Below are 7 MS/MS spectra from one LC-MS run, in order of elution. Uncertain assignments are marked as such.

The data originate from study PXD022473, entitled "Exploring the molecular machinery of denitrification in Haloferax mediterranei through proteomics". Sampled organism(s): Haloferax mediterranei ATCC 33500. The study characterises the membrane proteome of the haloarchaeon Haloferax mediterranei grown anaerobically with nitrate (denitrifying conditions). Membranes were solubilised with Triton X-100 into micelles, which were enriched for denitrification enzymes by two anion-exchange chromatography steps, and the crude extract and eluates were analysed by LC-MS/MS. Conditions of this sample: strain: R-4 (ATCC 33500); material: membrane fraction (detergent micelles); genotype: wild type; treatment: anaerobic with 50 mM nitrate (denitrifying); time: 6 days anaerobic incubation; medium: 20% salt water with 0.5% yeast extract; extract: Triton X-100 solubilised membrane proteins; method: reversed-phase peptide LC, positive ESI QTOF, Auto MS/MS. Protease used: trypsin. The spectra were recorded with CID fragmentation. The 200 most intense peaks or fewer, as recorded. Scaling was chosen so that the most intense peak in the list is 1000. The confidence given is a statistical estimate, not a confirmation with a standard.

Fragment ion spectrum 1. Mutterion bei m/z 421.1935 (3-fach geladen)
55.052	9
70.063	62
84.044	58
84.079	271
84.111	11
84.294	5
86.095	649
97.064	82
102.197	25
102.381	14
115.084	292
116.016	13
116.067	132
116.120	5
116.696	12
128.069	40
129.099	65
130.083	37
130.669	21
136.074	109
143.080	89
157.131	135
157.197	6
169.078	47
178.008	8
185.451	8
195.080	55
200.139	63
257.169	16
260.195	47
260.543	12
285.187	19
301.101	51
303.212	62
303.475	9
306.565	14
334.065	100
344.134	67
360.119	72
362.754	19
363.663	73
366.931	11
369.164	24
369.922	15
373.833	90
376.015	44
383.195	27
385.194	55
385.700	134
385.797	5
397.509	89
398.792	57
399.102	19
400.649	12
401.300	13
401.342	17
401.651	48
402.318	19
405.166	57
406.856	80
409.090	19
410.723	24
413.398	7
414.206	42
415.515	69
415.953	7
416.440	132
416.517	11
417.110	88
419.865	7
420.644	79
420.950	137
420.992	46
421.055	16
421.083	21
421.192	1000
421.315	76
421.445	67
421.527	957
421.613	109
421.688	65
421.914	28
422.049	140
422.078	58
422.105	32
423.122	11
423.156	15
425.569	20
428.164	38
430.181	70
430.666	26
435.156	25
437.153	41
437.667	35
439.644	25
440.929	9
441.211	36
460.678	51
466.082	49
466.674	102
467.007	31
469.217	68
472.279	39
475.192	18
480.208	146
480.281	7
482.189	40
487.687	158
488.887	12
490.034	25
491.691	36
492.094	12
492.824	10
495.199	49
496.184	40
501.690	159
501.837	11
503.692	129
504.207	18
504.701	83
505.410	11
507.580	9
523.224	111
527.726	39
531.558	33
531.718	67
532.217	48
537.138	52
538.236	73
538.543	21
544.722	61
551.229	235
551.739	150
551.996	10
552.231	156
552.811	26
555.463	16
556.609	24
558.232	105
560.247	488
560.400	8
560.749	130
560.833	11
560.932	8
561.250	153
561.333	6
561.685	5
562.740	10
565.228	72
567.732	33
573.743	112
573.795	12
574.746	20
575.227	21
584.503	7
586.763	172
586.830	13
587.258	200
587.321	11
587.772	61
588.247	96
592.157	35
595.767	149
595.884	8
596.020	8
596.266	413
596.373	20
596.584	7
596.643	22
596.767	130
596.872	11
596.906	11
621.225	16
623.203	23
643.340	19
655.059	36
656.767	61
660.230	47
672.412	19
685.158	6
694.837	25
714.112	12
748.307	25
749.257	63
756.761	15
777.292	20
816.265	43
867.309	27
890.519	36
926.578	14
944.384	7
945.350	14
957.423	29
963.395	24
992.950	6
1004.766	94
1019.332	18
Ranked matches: no confident match
Measured neutral mass: 1260.559 Da

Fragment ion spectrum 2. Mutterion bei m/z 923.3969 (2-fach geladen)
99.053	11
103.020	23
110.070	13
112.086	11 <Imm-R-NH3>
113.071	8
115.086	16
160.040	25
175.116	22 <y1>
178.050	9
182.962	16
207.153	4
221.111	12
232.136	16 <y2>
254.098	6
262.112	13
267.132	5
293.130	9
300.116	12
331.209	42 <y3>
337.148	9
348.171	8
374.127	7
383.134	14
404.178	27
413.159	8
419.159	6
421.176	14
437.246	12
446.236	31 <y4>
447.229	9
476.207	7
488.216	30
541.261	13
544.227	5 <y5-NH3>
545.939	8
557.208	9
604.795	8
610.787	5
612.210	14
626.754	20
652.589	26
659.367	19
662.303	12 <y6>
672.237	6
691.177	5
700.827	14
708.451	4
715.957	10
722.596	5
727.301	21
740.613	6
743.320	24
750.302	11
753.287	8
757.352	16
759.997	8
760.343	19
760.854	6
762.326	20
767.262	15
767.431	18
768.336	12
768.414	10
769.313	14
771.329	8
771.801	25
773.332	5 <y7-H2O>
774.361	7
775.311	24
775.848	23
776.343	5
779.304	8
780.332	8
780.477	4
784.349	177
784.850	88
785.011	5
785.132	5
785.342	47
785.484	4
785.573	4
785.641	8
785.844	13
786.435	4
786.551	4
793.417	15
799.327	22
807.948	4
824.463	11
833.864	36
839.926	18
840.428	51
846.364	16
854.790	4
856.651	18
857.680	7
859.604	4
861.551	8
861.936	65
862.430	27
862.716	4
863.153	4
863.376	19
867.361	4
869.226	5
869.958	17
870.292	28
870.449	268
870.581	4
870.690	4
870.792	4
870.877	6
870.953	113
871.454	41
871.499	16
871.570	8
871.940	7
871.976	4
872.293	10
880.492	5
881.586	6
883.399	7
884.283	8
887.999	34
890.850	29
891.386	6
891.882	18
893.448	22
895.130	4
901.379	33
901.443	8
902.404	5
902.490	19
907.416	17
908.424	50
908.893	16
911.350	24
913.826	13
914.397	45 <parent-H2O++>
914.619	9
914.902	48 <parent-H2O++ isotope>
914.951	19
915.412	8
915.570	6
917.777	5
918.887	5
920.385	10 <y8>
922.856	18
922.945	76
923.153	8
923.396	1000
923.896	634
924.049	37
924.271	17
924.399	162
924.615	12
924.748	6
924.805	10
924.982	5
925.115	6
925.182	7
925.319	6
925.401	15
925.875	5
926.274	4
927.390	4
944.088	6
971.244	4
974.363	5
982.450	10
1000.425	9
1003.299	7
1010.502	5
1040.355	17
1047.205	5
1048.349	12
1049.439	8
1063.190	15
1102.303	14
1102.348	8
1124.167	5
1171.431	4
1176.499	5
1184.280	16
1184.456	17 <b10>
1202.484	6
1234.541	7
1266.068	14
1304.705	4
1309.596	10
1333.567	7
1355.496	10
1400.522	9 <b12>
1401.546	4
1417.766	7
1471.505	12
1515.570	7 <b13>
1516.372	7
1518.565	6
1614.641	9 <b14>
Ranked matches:
#1 YDPSLVNVEETDDVGR + a calcium ion in place of two protons (+37.947 Da) (site open) (speculative)
Measured neutral mass: 1844.779 Da

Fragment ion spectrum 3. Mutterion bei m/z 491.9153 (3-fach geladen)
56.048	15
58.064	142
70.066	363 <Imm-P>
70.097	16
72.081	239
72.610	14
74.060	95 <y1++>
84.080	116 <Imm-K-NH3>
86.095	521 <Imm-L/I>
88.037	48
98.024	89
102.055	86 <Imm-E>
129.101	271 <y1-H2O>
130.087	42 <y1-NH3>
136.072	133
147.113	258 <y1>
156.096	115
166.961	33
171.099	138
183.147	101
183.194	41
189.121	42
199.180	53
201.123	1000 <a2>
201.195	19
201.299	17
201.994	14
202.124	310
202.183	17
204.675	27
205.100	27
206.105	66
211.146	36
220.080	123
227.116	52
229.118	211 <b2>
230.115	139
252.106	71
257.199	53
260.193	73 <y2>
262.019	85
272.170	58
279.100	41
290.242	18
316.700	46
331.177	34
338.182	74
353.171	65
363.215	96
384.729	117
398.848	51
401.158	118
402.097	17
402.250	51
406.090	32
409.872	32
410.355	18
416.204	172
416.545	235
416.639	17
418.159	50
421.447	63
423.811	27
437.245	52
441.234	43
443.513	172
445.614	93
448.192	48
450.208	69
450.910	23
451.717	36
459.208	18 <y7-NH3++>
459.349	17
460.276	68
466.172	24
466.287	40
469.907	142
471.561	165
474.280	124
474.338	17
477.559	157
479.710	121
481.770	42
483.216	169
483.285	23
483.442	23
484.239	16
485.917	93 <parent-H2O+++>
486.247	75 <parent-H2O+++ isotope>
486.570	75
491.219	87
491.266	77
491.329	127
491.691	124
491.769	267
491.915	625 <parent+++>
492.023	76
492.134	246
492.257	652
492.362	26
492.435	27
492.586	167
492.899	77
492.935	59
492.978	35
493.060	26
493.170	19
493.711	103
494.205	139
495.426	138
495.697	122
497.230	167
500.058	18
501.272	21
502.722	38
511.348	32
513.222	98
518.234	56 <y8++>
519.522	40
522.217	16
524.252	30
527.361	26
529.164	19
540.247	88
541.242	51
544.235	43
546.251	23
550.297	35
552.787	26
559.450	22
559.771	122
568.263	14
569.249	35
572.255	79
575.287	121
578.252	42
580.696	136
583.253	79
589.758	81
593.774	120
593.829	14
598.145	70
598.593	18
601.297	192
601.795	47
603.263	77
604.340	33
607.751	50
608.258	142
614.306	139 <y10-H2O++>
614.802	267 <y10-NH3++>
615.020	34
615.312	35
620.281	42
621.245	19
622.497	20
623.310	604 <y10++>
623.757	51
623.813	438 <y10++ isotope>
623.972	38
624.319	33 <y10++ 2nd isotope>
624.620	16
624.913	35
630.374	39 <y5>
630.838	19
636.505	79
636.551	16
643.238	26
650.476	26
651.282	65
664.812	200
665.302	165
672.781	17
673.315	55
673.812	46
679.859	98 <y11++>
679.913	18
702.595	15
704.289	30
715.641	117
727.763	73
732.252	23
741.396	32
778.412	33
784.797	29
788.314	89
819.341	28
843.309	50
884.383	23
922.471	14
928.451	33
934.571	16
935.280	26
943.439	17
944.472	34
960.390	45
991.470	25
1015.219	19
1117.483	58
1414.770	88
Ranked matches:
#1 DIPLTEHIQELK and a calcium ion in place of two protons (+37.947 Da), position not fixed by the fragments (speculative)
Measured neutral mass: 1472.724 Da

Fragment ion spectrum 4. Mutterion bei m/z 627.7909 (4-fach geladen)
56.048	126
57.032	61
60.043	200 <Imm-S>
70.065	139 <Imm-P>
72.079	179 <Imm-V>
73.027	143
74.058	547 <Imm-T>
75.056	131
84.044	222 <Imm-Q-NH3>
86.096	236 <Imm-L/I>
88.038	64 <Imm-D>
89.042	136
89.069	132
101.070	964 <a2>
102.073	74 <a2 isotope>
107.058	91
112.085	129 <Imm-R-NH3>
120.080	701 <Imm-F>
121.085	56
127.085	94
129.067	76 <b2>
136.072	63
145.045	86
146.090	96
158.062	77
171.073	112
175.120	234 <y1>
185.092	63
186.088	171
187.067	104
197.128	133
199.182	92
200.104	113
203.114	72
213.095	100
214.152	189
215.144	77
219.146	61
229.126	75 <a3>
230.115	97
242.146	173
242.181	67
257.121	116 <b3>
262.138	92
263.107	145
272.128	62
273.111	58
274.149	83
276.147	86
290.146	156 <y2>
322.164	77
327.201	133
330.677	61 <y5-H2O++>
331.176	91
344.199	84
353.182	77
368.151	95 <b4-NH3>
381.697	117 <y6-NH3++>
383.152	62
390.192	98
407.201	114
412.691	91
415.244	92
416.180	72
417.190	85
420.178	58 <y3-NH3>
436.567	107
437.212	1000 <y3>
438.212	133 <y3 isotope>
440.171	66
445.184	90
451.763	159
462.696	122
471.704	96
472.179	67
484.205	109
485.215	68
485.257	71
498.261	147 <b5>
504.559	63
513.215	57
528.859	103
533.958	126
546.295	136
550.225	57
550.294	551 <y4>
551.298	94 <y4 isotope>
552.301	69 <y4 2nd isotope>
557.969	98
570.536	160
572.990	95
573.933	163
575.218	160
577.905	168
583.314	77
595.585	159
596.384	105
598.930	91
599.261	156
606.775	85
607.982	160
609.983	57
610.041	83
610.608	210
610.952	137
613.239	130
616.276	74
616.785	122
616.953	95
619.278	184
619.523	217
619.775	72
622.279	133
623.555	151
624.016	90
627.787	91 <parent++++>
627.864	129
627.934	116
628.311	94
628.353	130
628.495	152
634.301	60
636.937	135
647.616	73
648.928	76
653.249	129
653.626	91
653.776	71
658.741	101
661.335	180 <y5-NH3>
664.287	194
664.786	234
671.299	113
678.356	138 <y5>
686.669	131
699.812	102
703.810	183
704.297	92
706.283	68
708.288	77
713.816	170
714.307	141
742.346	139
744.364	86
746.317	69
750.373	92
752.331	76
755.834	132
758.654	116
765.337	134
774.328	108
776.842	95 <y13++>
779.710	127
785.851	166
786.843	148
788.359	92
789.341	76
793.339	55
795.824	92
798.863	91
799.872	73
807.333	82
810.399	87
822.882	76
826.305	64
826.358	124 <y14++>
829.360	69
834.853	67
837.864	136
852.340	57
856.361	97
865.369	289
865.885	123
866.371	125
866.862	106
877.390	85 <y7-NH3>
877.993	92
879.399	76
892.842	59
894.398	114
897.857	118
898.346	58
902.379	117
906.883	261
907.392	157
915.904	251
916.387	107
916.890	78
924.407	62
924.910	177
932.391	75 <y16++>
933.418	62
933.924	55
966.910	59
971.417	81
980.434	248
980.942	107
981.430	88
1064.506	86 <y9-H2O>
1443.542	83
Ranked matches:
#1 GAQQLFPDVFGEVTSDTQLFDR and a calcium ion in place of two protons (+37.947 Da), position not fixed by the fragments (tentative)
Measured neutral mass: 2507.134 Da

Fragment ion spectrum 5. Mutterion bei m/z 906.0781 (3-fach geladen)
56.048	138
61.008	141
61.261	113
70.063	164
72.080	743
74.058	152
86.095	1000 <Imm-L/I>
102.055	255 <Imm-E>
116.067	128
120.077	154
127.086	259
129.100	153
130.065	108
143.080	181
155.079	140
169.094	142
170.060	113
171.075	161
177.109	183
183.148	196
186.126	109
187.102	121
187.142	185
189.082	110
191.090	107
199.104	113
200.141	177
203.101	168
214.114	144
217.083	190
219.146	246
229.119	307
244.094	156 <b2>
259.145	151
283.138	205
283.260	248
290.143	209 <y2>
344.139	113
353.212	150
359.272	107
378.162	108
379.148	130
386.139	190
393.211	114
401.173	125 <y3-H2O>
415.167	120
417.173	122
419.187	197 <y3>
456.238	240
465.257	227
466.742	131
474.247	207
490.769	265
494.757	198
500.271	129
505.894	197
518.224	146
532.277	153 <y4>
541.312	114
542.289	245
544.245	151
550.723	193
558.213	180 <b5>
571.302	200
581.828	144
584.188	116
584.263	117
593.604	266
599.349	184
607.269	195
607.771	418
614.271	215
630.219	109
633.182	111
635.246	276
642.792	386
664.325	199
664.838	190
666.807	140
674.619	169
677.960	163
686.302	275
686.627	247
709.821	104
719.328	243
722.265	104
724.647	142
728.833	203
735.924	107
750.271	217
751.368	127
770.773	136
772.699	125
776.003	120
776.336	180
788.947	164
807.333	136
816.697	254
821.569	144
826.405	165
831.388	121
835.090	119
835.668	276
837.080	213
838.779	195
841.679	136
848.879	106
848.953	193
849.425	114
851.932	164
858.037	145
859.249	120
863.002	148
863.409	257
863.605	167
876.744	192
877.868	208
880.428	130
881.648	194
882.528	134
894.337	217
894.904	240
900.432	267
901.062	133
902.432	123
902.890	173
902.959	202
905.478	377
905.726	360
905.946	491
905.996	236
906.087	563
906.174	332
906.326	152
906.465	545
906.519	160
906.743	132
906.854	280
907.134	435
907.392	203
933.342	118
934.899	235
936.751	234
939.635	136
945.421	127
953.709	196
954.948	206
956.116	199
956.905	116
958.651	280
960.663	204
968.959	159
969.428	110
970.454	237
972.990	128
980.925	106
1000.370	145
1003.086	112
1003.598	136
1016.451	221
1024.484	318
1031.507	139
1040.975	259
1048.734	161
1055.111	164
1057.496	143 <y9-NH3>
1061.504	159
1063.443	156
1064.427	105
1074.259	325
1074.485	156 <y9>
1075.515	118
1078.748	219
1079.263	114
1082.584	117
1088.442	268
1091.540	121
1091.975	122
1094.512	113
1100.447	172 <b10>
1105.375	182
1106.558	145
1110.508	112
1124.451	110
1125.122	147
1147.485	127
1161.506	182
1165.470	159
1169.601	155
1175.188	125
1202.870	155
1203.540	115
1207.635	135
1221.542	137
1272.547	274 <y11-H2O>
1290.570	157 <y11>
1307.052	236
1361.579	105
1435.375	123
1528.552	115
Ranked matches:
#1 QDGQEQADDIIAAAESDAENILES(fo)R (tentative)
Measured neutral mass: 2715.212 Da

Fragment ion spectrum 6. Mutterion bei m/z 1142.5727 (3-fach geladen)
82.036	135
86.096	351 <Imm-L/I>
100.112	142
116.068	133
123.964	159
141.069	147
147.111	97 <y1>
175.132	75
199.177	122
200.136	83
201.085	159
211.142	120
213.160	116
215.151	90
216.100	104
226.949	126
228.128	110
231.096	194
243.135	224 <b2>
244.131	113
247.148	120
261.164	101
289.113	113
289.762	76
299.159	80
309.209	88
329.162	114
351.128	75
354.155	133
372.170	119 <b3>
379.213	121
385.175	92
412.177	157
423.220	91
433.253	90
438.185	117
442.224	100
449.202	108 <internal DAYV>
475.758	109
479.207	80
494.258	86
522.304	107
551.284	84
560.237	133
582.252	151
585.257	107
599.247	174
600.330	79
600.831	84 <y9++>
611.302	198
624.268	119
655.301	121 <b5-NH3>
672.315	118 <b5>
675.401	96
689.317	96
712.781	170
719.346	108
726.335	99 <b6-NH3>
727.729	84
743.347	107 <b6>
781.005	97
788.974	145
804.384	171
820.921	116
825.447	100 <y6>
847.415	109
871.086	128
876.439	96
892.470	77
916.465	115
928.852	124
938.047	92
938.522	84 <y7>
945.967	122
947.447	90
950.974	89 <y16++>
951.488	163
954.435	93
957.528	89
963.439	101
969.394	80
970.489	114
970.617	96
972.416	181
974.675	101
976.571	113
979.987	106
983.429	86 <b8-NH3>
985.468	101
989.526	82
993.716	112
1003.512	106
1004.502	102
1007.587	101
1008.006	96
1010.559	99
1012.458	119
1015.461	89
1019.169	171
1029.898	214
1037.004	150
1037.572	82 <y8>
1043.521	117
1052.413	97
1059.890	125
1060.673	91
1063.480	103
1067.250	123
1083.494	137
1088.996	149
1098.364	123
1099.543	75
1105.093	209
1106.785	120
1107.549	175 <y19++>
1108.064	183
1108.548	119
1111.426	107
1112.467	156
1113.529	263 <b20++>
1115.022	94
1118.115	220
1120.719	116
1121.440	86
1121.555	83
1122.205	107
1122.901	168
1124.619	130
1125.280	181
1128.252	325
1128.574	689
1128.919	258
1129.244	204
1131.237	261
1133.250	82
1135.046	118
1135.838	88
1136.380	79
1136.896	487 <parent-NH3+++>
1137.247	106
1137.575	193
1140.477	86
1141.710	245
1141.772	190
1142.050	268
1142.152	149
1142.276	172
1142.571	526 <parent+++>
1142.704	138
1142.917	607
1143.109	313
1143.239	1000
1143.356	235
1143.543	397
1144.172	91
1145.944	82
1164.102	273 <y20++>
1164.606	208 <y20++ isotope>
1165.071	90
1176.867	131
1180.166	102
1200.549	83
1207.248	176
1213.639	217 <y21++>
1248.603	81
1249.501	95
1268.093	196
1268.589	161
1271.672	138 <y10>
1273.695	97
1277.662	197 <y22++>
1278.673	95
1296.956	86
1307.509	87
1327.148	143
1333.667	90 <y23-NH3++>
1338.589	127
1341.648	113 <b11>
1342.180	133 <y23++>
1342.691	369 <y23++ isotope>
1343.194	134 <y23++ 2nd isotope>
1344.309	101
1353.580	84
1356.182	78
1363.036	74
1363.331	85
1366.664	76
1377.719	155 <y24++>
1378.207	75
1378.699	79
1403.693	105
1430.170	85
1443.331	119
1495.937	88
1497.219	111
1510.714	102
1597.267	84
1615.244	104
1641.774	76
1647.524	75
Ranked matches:
#1 LEEEK(carb)AEQVIEALNTDLADAYVLYHQLHK (tentative)
Measured neutral mass: 3424.696 Da

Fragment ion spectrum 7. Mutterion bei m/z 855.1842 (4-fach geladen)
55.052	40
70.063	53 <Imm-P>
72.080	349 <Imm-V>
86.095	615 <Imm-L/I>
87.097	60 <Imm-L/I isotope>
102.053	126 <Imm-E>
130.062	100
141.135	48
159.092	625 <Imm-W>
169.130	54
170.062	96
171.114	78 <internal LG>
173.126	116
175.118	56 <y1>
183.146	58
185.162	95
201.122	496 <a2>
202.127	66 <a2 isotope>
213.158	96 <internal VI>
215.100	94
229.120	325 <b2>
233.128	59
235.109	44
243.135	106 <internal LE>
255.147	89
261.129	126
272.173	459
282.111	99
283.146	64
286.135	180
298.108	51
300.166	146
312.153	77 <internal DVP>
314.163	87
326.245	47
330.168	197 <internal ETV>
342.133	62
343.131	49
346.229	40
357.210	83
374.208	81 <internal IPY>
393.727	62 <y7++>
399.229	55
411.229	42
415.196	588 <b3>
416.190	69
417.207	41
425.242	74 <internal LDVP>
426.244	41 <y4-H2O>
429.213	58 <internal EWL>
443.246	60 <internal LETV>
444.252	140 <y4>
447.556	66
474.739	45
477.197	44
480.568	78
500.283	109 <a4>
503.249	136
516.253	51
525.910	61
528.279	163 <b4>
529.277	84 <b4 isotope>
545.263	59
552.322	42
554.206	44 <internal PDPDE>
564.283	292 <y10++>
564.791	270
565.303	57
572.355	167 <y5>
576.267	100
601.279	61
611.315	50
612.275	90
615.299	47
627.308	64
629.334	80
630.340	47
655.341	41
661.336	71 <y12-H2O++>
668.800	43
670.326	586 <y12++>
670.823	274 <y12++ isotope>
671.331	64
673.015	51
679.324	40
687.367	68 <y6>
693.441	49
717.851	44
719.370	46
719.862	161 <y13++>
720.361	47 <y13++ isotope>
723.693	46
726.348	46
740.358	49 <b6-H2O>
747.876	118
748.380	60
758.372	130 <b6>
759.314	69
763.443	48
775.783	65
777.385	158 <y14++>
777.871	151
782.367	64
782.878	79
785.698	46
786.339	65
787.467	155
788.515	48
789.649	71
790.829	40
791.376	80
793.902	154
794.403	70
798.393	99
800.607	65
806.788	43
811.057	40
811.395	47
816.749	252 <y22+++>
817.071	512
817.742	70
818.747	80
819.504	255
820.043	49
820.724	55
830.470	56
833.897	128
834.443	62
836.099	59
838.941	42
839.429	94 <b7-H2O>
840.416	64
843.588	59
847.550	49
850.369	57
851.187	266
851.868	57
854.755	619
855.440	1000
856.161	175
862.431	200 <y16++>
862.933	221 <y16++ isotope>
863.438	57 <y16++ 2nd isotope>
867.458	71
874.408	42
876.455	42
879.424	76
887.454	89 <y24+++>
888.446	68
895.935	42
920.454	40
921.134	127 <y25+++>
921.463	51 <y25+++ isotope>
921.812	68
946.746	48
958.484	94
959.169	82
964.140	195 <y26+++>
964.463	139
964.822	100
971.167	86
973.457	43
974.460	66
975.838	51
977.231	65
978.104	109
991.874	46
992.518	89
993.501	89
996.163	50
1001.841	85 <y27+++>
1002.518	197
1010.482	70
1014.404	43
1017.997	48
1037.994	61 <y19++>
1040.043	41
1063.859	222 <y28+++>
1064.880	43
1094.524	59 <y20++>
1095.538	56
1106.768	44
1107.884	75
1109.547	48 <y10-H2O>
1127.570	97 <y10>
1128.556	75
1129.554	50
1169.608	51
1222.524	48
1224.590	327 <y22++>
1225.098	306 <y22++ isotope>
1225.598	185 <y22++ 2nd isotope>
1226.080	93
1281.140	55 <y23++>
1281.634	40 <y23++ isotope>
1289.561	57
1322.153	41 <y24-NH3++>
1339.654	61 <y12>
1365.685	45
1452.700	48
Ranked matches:
#1 VEWLETVIPYLESLGLDVPDPDEVDKPTAR, carrying a sodium ion in place of a proton (+21.982 Da) at an undetermined site (good)
Protein: Phenylacetate-CoA oxygenase subunit PaaI (paaC, I3RB87)
Measured neutral mass: 3416.708 Da